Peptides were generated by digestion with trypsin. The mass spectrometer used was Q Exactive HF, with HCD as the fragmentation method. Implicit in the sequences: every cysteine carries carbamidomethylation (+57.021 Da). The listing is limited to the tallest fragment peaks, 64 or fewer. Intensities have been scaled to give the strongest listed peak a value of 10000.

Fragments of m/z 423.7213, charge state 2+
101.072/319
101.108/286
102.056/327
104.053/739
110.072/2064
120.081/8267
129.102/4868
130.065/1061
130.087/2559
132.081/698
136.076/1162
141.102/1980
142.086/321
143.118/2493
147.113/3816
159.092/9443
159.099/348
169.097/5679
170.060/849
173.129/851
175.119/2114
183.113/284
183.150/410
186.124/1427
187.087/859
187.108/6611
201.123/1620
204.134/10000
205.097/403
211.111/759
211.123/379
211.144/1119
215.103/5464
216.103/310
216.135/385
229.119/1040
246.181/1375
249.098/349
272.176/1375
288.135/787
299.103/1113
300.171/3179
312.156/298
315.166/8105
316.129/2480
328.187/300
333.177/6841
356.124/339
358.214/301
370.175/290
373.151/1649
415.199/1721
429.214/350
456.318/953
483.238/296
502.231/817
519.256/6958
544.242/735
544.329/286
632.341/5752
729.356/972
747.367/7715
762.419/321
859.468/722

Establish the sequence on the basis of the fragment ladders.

The precursor's neutral mass is 845.428 Da, given m/z 423.7213 and charge 2+.

For the y series, read from the C-terminus and start from water plus a proton (19.018):
y1 147.113: +128.095 = K
y2 204.134: +57.021 = G
y3 333.177: +129.043 = E
y4 519.256: +186.079 = W
y5 632.341: +113.085 = L/I
y6 747.367: +115.026 = D
Remainder from the last y ion to MH+: 99.07 = V

b ladder from the N-terminus, baseline proton = 1.007:
b2 215.103: +214.096 = a gap that could be D + V
b3 328.187: +113.084 = L/I

Peptide match VDLWEGK; calc. mass 845.428 Da. Caveat: nothing in these steps tells L from I.

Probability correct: 99%
Fragment matches: imm(K) at 101.108, imm(E) at 102.056, y1-H2O at 129.102, y1-NH3 at 130.087, y1 at 147.113, imm(W) at 159.092, y2-H2O at 186.124, a2 at 187.108, internal DL-CO at 201.123, y2 at 204.134, b2 at 215.103, internal DL at 229.119, internal LW-CO at 272.176, internal WE-CO at 288.135, internal LW at 300.171, y3-H2O at 315.166, internal WE at 316.129, b3 at 328.187, y3 at 333.177, internal WEG at 373.151, internal DLW at 415.199, internal LWE at 429.214, y4-NH3 at 502.231, y4 at 519.256, internal DLWE at 544.242, y5 at 632.341, y6-H2O at 729.356, y6 at 747.367